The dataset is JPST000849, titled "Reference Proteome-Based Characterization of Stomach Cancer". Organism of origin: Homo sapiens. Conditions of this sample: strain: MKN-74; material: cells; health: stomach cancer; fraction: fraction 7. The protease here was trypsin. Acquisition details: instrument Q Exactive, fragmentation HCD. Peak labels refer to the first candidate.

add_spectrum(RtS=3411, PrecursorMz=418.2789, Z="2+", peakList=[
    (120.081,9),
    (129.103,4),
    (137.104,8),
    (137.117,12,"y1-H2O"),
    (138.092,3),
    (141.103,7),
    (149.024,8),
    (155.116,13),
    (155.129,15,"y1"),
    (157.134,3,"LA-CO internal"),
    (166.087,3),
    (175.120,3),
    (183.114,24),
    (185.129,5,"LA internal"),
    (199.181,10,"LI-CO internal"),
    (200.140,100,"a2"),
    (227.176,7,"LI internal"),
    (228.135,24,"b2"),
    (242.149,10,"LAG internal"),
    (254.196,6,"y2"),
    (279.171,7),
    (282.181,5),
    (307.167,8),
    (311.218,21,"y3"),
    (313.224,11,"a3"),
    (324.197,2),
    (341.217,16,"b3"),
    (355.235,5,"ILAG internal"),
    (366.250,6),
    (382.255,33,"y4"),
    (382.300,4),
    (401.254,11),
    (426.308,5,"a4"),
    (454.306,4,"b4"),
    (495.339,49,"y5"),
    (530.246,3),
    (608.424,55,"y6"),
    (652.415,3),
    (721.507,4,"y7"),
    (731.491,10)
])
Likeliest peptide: NLILAGVK(+8) (confidence 99%)
Mods: a heavy SILAC label on K8
Error: +1.7 ppm
Intensity explained: 74%
Source protein: SUMO-activating enzyme subunit 1 (SAE1, Q9UBE0)
Position in protein: 54-61
Species: Homo sapiens
Precursor neutral mass: 834.543 Da
Residues the ladder does not order: none